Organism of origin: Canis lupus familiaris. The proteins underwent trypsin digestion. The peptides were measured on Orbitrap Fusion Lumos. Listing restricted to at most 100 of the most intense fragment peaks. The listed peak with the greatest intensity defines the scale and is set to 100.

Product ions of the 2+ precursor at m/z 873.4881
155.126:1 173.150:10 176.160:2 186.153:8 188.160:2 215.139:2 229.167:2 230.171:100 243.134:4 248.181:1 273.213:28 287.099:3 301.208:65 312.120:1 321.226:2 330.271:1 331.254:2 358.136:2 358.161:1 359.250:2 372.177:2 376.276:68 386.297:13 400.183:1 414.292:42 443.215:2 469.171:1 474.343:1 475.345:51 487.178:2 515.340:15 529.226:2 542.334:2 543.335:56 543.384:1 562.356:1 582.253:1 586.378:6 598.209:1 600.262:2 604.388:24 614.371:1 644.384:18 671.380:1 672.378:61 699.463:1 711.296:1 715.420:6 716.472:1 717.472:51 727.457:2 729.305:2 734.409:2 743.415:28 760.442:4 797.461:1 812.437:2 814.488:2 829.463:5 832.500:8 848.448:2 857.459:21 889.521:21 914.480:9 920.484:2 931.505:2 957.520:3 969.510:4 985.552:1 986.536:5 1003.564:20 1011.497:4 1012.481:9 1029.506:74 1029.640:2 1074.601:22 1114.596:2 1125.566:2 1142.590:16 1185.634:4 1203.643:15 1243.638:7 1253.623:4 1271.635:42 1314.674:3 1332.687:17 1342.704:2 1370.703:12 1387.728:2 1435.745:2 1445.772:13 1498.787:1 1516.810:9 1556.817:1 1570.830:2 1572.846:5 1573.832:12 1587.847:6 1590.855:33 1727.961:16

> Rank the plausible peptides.
#1 [+229.1629]-ALEEANGDLEVK[+229.1629] (0.99)

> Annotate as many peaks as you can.
215.139 internal LE-CO
230.171 tag ion
243.134 internal LE
273.213 a1
287.099 internal NGD
301.208 b1
358.136 internal ANGD
358.161 internal DLE
359.250 y1-NH3
372.177 internal LEE
376.276 y1
386.297 a2
400.183 internal NGDL
414.292 b2
443.215 internal LEEA
475.345 y2
515.340 a3
543.335 b3
586.378 y3-H2O
604.388 y3
644.384 a4
672.378 b4
699.463 y4-H2O
715.420 a5
717.472 y4
743.415 b5
814.488 y5-H2O
829.463 a6
832.500 y5
857.459 b6
889.521 y6
914.480 b7
985.552 y7-H2O
986.536 y7-NH3
1003.564 y7
1011.497 b8-H2O
1012.481 b8-NH3
1029.506 b8
1074.601 y8
1114.596 a9
1125.566 b9-NH3
1142.590 b9
1185.634 y9-H2O
1203.643 y9
1243.638 a10
1253.623 b10-H2O
1271.635 b10
1314.674 y10-H2O
1332.687 y10
1342.704 a11
1370.703 b11
1445.772 y11

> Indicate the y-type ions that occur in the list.
y1, y2, y3, y4, y5, y6, y7, y8, y9, y10 and y11.